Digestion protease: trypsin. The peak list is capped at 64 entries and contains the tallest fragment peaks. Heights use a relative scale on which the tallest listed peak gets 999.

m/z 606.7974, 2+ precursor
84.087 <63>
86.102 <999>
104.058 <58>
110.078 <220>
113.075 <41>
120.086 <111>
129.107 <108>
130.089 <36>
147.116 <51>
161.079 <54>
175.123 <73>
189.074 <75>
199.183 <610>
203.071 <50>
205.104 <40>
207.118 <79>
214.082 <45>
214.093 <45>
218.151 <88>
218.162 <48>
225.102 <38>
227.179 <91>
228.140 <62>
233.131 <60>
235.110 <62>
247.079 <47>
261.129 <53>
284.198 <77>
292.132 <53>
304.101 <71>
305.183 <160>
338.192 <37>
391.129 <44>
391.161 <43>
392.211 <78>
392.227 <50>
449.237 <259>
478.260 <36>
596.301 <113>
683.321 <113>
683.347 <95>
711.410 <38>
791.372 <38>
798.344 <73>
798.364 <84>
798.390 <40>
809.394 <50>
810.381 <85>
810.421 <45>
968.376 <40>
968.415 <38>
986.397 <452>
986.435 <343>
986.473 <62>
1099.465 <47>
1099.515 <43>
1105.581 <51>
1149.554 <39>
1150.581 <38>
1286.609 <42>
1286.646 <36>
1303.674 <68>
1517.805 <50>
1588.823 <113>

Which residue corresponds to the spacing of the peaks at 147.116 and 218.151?
The difference is 71.035, which corresponds to alanine (A), residue mass 71.037.

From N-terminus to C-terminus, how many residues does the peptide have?
Peptide length = 12 residues.

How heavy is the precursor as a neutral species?
Subtract 1.00728 from the m/z and multiply the result by 2: 1211.580 Da.

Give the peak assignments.
147.12 (y1); 218.15 (y2); 305.18 (y3); 392.21 (y4); 449.24 (y5); 596.30 (y6); 683.35 (y7); 798.36 (y8); 986.44 (y10); 1099.52 (y11); 227.18 (b2); 284.20 (b3); 130.09 (y1-17); 968.42 (y10-18); 199.18 (a2); 292.13 (internal SFG); 304.10 (internal GMD); 391.13 (internal GMDS)

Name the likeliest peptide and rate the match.
1. IIGMDSFGSSAK: 99%

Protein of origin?
Transketolase (BIZ48_01175, A0A1Q9JBK3, Helicobacter pylori), residues 605 to 616; number of other genes with the same peptide: 12.

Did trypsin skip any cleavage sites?
There are none.

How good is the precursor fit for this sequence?
The computed m/z is 606.8001; the error is therefore -4.4 ppm.

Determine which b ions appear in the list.
b2 and b3.